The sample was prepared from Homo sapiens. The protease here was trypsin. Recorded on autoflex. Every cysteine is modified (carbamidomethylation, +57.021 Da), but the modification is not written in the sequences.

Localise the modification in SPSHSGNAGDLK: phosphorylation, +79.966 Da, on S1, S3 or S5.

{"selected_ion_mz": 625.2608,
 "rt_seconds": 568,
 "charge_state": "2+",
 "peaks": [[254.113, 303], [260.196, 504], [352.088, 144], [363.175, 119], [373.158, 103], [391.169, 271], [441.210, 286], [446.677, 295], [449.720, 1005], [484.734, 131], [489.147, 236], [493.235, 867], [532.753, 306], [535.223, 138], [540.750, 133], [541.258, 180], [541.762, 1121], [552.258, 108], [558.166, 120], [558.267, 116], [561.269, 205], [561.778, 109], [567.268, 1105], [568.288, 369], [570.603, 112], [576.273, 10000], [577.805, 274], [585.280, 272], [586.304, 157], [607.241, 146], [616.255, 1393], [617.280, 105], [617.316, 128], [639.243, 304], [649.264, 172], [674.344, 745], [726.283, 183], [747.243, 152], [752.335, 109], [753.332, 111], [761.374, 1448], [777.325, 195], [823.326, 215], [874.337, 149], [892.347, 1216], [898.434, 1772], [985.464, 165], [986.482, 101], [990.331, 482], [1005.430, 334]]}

The fragment evidence, y10 2+ at 493.235, y11 2+ at 541.762 and y10 at 985.464, agrees with S1 but not with S3. y11 2+ at 541.762, y8 at 761.374 and y9 at 898.434 can be explained by S1 but not by S5. The modification is located at S1, i.e. S[Phospho]PSHSGNAGDLK.

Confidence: 0.99
Peak assignments:
- 260.196: y2
- 617.316: y6
- 674.344: y7
- 761.374: y8
- 898.434: y9
- 449.720: y9 2+
- 985.464: y10
- 493.235: y10 2+
- 541.762: y11 2+
- 352.088: b3
- 489.147: b4
- 747.243: b7
- 990.331: b10
- 441.210: y9-NH3 2+
- 532.753: y11-H2O 2+
- 254.113: b3-H3PO4
- 391.169: b4-H3PO4
- 558.166: b5-H2O
- 535.223: b6-H3PO4
- 649.264: b7-H3PO4
- 777.325: b9-H3PO4
- 892.347: b10-H3PO4
- 446.677: b10-H3PO4 2+
- 1005.430: b11-H3PO4
- 576.273: prec-H3PO4 2+
- 616.255: prec-H2O 2+